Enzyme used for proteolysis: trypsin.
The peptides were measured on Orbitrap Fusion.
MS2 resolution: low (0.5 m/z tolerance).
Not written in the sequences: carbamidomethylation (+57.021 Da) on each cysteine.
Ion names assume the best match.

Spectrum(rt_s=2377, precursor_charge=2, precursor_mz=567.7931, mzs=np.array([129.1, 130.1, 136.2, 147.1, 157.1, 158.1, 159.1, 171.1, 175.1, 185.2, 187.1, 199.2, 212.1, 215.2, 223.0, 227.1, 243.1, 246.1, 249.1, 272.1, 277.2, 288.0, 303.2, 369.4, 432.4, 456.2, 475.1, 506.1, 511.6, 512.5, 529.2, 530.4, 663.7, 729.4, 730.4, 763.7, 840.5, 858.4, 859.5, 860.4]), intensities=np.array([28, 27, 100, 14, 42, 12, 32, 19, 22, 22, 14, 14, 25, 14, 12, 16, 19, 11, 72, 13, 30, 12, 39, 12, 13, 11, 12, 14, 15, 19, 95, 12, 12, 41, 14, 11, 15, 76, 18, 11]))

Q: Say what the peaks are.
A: 175.1 -> y1; 246.1 -> y2; 303.2 -> y3; 529.2 -> y5; 729.4 -> y7; 858.4 -> y8; 277.2 -> b2; 157.1 -> y1-18; 840.5 -> y8-18; 249.1 -> a2; 530.4 -> y5 isotope; 730.4 -> y7 isotope; 859.5 -> y8 isotope

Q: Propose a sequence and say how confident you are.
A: YLESIPEGAR
Probability: 99%

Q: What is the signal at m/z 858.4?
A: The ion observed at m/z 858.4 is y8. It represents the last 8 residues (ESIPEGAR), charge 1+.

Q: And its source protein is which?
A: Oxidoreductase, aldo/keto reductase family (MSMEI_3994, I7G4D1), residues 241 to 250.